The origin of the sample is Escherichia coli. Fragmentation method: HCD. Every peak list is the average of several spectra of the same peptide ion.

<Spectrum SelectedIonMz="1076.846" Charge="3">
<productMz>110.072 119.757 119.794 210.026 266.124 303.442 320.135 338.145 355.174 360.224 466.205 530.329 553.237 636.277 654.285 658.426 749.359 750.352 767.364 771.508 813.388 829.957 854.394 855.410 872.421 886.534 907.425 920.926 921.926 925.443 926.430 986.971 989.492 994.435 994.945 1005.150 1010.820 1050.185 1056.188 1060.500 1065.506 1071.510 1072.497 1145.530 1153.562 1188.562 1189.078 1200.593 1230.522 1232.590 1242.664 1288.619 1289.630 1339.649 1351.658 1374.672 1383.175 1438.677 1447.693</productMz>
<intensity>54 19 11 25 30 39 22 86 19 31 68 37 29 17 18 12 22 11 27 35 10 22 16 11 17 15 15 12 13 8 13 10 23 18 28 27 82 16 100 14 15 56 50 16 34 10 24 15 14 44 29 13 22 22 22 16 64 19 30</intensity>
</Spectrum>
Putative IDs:
1. AEHQSTLSAGYLQSHTDM(+15.99)PGNDDLKGVNVK: probable, 90%
Chemical formula: C135H214N40O50S
Matched intensity: 29%
Bond coverage: 10 of 29
Peak annotations: 360.224 = y3, 921.926 = y17++, 338.145 = b3, 466.205 = b4, 553.237 = b5, 654.285 = b6, 767.364 = b7, 854.394 = b8, 925.443 = b9, 1145.530 = b11, 320.135 = b3-H2O, 636.277 = b6-H2O, 749.359 = b7-H2O, 750.352 = b7-NH3, 907.425 = b9-H2O, 110.072 = imm. H, 855.410 = b8 isotope